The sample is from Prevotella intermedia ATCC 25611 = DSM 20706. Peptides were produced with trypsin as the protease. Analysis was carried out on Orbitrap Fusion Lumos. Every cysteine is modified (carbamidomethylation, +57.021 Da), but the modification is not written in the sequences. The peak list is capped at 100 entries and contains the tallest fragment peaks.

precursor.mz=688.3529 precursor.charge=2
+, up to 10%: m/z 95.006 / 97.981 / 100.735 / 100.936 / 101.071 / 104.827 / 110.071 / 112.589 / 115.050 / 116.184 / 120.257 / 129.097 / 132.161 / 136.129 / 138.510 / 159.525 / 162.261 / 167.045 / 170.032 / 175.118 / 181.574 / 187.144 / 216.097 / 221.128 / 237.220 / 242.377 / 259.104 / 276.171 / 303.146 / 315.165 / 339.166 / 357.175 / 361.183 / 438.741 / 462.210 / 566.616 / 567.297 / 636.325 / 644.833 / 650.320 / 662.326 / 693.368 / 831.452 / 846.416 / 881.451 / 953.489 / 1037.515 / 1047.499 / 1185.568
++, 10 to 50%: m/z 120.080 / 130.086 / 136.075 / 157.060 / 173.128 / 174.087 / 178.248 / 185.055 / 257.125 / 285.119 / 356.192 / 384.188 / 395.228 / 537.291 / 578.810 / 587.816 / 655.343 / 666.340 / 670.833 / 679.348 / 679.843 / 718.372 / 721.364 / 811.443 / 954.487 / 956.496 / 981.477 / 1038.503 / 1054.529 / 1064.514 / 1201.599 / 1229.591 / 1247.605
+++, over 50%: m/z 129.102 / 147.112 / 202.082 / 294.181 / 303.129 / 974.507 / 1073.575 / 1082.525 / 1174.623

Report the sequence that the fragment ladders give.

From precursor m/z 688.3529 and charge 2+, the neutral mass comes to 1374.691 Da.

y series, C-terminal residue first, counted from water plus a proton (19.018):
y1 147.112: +128.094 = K
y2 294.181: +147.069 = F
y3 395.228: +101.047 = T
y5 655.343: +260.115 = a mass that would fit L/I + M(+15.99), or P + Y
y6 811.443: +156.100 = R
y7 974.507: +163.064 = Y
y8 1073.575: +99.068 = V
y9 1174.623: +101.048 = T
Whole peptide (MH+) minus the last y ion: 201.08 = a mass that would fit N + S

b ladder (N-terminus first), start = proton (1.007):
b2 202.082: +201.075 = a mass that would fit N + S
b3 303.129: +101.047 = T
b 721.364: +418.235 = an unassigned stretch
b 981.477: +260.113 = a mass that would fit L/I + M(+15.99), or P + Y
b 1082.525: +101.048 = T
b 1229.591: +147.066 = F
Between the last b ion and the whole peptide (MH+ - H2O): 128.10 = K

What the steps support is {201.075}TVYR{260.113}TFK; they leave the rest open.

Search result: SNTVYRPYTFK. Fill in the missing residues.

SN weighs 201.075, for the gap of 201.075.
PY weighs 260.116, for the gap of 260.113.
Calculated mass 1374.693 Da; observed 1374.691 Da.

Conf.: near certain, 99%
Identified fragments: 120.080 is immonium F; 129.102 is y1-H2O; 130.086 is y1-NH3; 136.075 is immonium Y; 147.112 is y1; 174.087 is a2; 185.055 is b2-NH3; 202.082 is b2; 216.097 is internal-NT; 276.171 is y2-H2O; 285.119 is b3-H2O; 294.181 is y2; 303.129 is b3; 315.165 is internal-NTV; 361.183 is b6²⁺; 384.188 is b4-H2O; 395.228 is y3; 537.291 is y8²⁺; 578.810 is y9-H2O²⁺; 587.816 is y9²⁺; 636.325 is y10-NH3²⁺; 644.833 is y10²⁺; 655.343 is y5; 679.348 is precursor-H2O²⁺; 679.843 is precursor-NH3²⁺; 693.368 is a6; 721.364 is b6; 811.443 is y6; 956.496 is y7-H2O; 974.507 is y7; 981.477 is b8; 1054.529 is a9; 1064.514 is b9-H2O; 1073.575 is y8; 1082.525 is b9; 1174.623 is y9; 1201.599 is a10; 1229.591 is b10